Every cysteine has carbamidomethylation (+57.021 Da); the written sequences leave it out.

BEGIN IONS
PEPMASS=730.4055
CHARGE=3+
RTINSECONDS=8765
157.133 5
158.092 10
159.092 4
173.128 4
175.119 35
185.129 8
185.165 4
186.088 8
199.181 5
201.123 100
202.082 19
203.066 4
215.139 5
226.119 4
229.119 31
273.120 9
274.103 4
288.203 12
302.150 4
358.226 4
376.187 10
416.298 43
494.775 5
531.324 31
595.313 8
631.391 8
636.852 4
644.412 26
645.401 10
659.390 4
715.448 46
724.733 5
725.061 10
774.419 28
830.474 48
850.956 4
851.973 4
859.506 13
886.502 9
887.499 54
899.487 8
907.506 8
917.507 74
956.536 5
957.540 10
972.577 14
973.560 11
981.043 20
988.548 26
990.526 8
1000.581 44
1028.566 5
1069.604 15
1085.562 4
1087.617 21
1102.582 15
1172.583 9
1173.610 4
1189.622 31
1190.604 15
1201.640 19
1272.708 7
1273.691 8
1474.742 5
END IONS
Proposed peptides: {"DIFLRELISNASDALDKIR": "50%", "DIFLREIISNASDALDKIR": "50%"}
Mass alone cannot separate the I and L versions.
Neutral mass: 2188.195 Da
Explained peaks (best match):
y1: 175.119
y2: 288.203
y3: 416.298
y4: 531.324
y5: 644.412
y6: 715.448
y6++: 358.226
y7: 830.474
y8: 917.507
y9: 988.548
y9++: 494.775
y10: 1102.582
y11: 1189.622
y11++: 595.313
y15++: 850.956
y16++: 907.506
y17++: 981.043
b2: 229.119
b3: 376.187
b6: 774.419
b7: 887.499
b8: 1000.581
b9: 1087.617
b10: 1201.640
b11: 1272.708
b11++: 636.852
b13: 1474.742
y1-NH3: 158.092
y8-H2O: 899.487
y10-NH3: 1085.562
y11-NH3: 1172.583
y18-H2O++: 1028.566
b9-H2O: 1069.604
a2: 201.123
a7: 859.506
p-NH3+++: 724.733
internal AL-CO: 157.133
internal AL: 185.129
internal NA: 186.088
internal SN: 202.082
internal SD: 203.066
internal SNA: 273.120
internal ASD: 274.103

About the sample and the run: The digest was prepared with trypsin. The mass spectrometer used was Q Exactive, with HCD as the fragmentation method.